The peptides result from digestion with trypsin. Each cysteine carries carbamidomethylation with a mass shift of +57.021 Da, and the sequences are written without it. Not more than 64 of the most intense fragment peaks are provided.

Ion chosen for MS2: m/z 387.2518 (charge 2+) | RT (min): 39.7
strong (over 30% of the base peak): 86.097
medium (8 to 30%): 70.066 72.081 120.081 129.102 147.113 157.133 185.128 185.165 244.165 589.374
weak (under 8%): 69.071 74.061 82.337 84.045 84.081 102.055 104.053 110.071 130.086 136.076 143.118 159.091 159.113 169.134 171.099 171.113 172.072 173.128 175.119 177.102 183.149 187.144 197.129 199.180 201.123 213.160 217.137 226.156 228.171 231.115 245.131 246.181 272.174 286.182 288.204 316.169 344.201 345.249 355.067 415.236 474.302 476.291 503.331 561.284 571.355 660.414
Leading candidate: IALMVVK, probability 99%
Molecular formula: C36H68N8O8S; Mass error: +1.2 ppm; Share of listed intensity explained: 66%; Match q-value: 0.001; Residues the ladder does not order: none
Peak labels: 72.081: imm V, 84.081: imm K-NH3, 86.097: imm L/I, 104.053: imm M, 129.102: y1-H2O+, 130.086: y1-NH3+, 147.113: y1+, 157.133: a2+, 185.128: b2+, 217.137: internal LM-CO, 228.171: y2-H2O+, 231.115: internal MV, 245.131: internal LM, 246.181: y2+, 316.169: internal ALM, 344.201: internal LMV, 345.249: y3+, 415.236: internal ALMV, 476.291: y4+, 589.374: y5+, 660.414: y6+